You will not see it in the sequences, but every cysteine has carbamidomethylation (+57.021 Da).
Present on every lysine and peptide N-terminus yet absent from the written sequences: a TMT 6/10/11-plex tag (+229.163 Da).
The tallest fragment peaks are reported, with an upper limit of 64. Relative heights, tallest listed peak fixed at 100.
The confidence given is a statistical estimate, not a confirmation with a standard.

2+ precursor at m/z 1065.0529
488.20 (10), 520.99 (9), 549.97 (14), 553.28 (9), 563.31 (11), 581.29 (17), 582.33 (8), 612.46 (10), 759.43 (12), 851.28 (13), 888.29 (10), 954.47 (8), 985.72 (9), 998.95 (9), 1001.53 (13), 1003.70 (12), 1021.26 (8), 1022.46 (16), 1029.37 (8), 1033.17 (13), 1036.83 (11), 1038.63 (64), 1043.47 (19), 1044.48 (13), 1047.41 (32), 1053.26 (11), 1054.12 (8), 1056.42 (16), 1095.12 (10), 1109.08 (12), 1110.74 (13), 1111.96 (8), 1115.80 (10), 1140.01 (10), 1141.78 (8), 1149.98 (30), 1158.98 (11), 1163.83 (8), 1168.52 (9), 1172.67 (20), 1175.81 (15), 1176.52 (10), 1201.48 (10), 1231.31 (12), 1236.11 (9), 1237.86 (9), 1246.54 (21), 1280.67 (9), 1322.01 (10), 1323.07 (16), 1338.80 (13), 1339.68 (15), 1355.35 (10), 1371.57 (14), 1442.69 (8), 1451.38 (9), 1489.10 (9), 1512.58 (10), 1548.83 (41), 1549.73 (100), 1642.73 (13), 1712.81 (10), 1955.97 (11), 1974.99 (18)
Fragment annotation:
488.20	y4
759.43	y7 +AAE
888.29	y8 +E
1001.53	y9 +I
1175.81	y11 +SS
1338.80	y12 +Y
1548.83	y14 +PI
581.29	b3 +TSY
954.47	b6 +PIY
563.31	b3-H2O
1110.74	b8-H2O
553.28	a3
1056.42	prec-H2O++
582.33	b3 iso1
Leading candidate: TSYPIYSSIEAAELAER, probability 99%
Formula: C92[13C]4H150N21[15N]O32
Calculated monoisotopic mass: 2128.0891 Da
Precursor mass error: +1.0 ppm
Backbone bonds with an ion: 7 of 16
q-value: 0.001

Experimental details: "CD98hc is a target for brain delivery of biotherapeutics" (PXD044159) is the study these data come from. The origin of the sample is Homo sapiens. The proteins had been digested by trypsin. The spectra come from Orbitrap Fusion, and fragmentation was by CID. Fragment masses are of low resolution, good to about 0.5 m/z.